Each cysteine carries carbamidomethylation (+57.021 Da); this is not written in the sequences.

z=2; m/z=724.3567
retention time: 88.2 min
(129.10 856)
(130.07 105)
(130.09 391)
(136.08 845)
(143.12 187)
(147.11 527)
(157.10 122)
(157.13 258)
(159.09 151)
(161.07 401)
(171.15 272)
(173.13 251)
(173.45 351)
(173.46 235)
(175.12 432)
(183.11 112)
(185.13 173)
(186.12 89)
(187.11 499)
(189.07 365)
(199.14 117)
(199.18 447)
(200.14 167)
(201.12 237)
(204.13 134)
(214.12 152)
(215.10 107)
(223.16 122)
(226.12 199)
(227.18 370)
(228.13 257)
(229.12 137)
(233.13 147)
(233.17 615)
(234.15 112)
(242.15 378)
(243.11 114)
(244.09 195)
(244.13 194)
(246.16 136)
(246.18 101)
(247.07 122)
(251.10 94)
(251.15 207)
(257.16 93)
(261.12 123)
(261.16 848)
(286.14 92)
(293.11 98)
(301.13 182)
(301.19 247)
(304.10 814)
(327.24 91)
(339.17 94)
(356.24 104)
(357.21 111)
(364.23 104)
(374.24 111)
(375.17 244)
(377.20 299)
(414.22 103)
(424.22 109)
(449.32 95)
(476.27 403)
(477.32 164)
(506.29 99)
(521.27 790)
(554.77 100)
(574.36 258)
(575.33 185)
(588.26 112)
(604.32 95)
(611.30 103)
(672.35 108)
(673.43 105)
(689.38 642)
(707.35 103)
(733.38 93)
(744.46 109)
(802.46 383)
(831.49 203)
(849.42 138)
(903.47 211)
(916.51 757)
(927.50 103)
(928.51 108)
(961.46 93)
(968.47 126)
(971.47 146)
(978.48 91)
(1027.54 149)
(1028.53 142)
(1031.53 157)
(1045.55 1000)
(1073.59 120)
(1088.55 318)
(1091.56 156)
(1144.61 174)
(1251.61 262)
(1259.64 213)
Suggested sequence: GMDVENLNVVMAR - 0.99
Chemical formula: C59H102N18O20S2
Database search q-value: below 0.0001
Protein: Phenylalanine--tRNA ligase beta subunit (pheT, D5RE82)
Location: 364-376
Neutral mass: 1446.699 Da
Order not fixed by the main ion series: G1-M2
What each peak is:
mz,ion
175.12,y1
246.16,y2
377.20,y3
476.27,y4
575.33,y5
689.38,y6
802.46,y7
916.51,y8
1045.55,y9
1144.61,y10
1259.64,y11
189.07,b2
304.10,b3
672.35,y6-NH3
1027.54,y9-H2O
1028.53,y9-NH3
161.07,a2

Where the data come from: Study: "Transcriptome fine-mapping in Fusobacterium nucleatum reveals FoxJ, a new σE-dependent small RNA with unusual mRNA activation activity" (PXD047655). Sample source (organism): Fusobacterium nucleatum subsp. nucleatum ATCC 23726. Sample conditions: strain: ATCC 23726; material: cells; genome: NZ_CP028109.1. Protease used: trypsin. Instrument = Orbitrap Fusion; fragmentation = HCD.